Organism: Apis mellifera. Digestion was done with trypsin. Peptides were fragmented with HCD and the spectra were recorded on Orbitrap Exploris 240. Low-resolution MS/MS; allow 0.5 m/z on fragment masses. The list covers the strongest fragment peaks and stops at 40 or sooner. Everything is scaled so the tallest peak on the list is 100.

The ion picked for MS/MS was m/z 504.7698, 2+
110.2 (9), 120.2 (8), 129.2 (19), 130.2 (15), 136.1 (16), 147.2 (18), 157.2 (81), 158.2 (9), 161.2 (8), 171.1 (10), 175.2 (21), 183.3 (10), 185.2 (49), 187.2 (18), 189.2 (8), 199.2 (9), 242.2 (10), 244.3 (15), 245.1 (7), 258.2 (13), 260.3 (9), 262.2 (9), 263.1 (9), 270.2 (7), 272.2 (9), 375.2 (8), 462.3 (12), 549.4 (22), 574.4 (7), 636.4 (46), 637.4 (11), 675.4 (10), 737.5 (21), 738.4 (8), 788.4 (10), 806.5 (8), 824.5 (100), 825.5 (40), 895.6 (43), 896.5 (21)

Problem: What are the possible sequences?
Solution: IASTSSSLSR, 0.99

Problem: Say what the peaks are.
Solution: 175.2 (y1), 262.2 (y2), 375.2 (y3), 462.3 (y4), 549.4 (y5), 636.4 (y6), 737.5 (y7), 824.5 (y8), 895.6 (y9), 185.2 (b2), 272.2 (b3), 157.2 (a2 or y1-H2O), 244.3 (a3 or y2-H2O), 637.4 (y6 isotope), 738.4 (y7 isotope), 825.5 (y8 isotope), 896.5 (y9 isotope)

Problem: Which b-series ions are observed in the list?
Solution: b2 and b3.

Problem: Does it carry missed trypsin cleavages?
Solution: None present.